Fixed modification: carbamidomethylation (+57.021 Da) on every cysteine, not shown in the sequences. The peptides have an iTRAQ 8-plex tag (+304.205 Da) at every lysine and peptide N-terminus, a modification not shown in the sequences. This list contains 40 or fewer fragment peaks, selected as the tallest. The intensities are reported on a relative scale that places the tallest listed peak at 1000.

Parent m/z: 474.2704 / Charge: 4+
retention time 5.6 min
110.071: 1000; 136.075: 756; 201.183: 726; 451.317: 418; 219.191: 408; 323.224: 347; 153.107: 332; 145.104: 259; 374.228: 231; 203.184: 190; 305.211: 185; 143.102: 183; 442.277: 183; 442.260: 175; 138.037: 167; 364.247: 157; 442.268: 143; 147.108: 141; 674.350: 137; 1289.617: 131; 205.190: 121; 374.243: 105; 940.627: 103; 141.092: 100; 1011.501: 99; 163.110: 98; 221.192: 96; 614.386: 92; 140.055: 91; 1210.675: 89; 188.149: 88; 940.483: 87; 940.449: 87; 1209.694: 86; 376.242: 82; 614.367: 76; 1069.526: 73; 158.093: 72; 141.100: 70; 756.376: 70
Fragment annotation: no ion series assigned
Hits: not identified

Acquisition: Taxonomy: Arachis hypogaea. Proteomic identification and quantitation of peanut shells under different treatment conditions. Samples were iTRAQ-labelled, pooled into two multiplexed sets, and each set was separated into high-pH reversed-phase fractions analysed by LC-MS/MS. Digestion enzyme: trypsin. Spectra were acquired on TripleTOF 5600.